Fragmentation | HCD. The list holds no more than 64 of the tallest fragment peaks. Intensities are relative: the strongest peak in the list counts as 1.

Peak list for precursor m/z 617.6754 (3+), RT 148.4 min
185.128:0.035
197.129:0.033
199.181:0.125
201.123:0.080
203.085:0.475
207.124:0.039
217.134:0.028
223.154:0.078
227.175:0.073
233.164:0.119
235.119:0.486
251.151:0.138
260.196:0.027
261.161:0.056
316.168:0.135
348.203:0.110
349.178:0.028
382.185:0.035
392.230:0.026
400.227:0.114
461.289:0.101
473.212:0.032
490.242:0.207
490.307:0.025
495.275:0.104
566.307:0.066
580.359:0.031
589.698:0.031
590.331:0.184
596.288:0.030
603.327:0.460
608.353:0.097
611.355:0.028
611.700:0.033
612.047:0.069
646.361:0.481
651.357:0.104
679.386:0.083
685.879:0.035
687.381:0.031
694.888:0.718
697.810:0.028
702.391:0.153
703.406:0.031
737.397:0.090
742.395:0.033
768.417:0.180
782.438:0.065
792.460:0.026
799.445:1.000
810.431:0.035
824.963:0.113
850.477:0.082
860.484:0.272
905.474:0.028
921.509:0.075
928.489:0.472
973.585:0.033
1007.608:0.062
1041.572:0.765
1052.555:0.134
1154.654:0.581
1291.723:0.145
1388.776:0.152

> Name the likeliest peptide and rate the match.
MALFPHLLQ[Deamidated]PVLWER
Confidence: 99%

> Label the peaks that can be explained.
185.128 int. AL, 197.129 int. PV, 199.181 int. LL-CO, 203.085 b2, 207.124 int. PH-CO, 223.154 int. HL-CO, 227.175 int. LL, 233.164 int. LF-CO, 235.119 int. PH, 251.151 int. HL, 261.161 int. LF, 316.168 b3, 348.203 int. PHL, 349.178 b6++, 382.185 int. FPH, 400.227 y6++, 461.289 int. PHLL, 473.212 y3-NH3, 490.242 y3, 495.275 int. LFPH, 566.307 b10-H2O++, 590.331 int. PHLLQ[Deamidated], 603.327 y4, 646.361 y10++, 685.879 y11-H2O++, 687.381 int. PHLLQ[Deamidated]P, 694.888 y11++, 702.391 y5, 768.417 y12++, 782.438 a7, 799.445 y6, 810.431 b7, 824.963 y13++, 860.484 y14++, 928.489 y7, 1041.572 y8, 1052.555 b9, 1154.654 y9, 1291.723 y10, 1388.776 y11